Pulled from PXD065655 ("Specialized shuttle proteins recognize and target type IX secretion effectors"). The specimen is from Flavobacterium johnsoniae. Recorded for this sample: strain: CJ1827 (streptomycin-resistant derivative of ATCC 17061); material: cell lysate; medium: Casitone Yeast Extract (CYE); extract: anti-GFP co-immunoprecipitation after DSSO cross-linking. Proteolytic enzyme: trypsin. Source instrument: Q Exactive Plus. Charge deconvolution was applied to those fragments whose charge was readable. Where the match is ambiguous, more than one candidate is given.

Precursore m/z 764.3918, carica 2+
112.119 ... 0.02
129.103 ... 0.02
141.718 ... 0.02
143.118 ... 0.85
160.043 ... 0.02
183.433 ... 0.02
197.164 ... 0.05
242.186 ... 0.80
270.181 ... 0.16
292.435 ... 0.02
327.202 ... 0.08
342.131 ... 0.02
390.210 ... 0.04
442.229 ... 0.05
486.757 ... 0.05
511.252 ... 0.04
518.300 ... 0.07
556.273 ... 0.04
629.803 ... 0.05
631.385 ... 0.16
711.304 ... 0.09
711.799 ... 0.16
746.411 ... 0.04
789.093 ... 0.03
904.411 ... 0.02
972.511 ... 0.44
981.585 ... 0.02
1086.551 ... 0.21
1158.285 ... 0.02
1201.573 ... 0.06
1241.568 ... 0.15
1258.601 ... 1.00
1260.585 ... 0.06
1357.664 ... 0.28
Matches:
#1 (cam)-IVGDNPEDIKNTR: favoured
Annotated peaks: 143.118 a1 | 242.186 a2 | 270.181 b2 | 327.202 b3 | 342.131 internal-PED | 390.210 y3 | 442.229 b4 | 486.757 y8^2+ | 518.300 y4 | 556.273 b5 | 629.803 y11^2+ | 631.385 y5 | 746.411 y6 | 972.511 y8 | 1086.551 y9 | 1201.573 y10 | 1241.568 y11-17 | 1258.601 y11 | 1357.664 y12